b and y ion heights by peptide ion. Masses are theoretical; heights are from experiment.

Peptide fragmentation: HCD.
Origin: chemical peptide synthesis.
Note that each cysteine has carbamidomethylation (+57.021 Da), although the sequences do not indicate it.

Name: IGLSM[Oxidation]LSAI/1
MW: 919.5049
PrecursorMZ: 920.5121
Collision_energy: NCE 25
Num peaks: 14
171.113 7 b2
203.139 10 y2
284.197 27 b3
290.171 15 y3
371.229 48 b4
403.255 45 y4
518.264 765 b5
550.291 193 y5
631.348 790 b6
637.323 228 y6
718.380 380 b7
750.407 72 y7
789.417 999 b8
807.428 144 y8

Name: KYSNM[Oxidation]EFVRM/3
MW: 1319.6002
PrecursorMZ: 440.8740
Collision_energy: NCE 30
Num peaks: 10
150.058 395 y1
292.166 73 b2
306.159 318 y2
320.642 162 b5++
379.198 85 b3
405.228 937 y3
493.241 351 b4
552.296 999 y4
681.339 494 y5
769.319 80 b6

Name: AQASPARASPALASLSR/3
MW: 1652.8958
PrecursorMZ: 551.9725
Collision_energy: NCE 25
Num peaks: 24
175.119 17 y1
200.103 257 b2
267.156 14 y5++
271.140 74 b3
358.172 30 b4
375.235 11 y3
377.204 8 b8++
407.743 72 y8++
420.720 35 b9++
462.267 71 y4
469.246 9 b10++
504.765 23 b11++
533.304 96 y5
561.307 25 b12++
596.825 22 b13++
640.341 25 b14++
646.388 37 y6
648.873 208 y13++
692.389 285 y14++
717.425 19 y7
727.907 999 y15++
814.478 48 y8
840.432 36 b9
1008.522 18 b11